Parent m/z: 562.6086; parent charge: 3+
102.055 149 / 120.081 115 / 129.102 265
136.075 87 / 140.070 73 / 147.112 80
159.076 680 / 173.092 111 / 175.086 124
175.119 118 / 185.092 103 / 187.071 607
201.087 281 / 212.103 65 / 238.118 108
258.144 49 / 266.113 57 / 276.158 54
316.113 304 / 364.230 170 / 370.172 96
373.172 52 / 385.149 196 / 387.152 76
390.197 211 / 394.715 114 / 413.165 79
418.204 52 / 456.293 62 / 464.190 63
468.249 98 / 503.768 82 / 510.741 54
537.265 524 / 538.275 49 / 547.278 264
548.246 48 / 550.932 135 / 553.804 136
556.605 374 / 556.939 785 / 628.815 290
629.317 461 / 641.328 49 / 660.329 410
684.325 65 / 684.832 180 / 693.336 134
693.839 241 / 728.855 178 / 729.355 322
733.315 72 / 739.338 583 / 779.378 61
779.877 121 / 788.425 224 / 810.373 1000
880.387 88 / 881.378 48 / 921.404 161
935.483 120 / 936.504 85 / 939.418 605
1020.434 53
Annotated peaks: 175.119 y1, 418.204 y3, 660.329 y5, 788.425 y6, 394.715 y6(2+), 935.483 y7, 468.249 y7(2+), 503.768 y8(2+), 547.278 y9(2+), 628.815 y10(2+), 693.336 y11(2+), 728.855 y12(2+), 779.378 y13(2+), 538.275 y9-18(2+), 684.325 y11-18(2+), 212.103 b2-18, 413.165 b4-17, 733.315 b7-18, 880.387 b8-18, 556.605 precursor-18(3+), 102.055 immonium E, 120.081 immonium F, 136.075 immonium Y
Sequence: QTAEYSAFKLENER (secure)
Modified residues: none | Theoretical neutral mass: 1684.8057 Da | Error: -1.0 ppm | Explained intensity: 26% | Bonds covered: 11 of 13 | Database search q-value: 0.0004 | Species: Homo sapiens | Measured neutral mass: 1684.804 Da | Order not shown by the fragments: L10-E11, N12-E13

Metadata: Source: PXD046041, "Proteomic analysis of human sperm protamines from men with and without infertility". Organism: Homo sapiens. The study assesses protamine isoforms and post-translational modifications in human sperm to find how they differ in infertile men with reduced sperm motility or low sperm count. Sperm from fertile normozoospermic men, infertile asthenozoospermic men and infertile oligoasthenoteratozoospermic men were analysed by top-down and bottom-up LC-MS. These bottom-up runs digest gel-isolated protamine bands with trypsin, chymotrypsin or elastase. Recorded for this sample: material: sperm; extract: acid-extracted protamines, gel bands of protamine 1 and 2. The protein sample was treated with trypsin for digestion. Acquired on Orbitrap Fusion Lumos.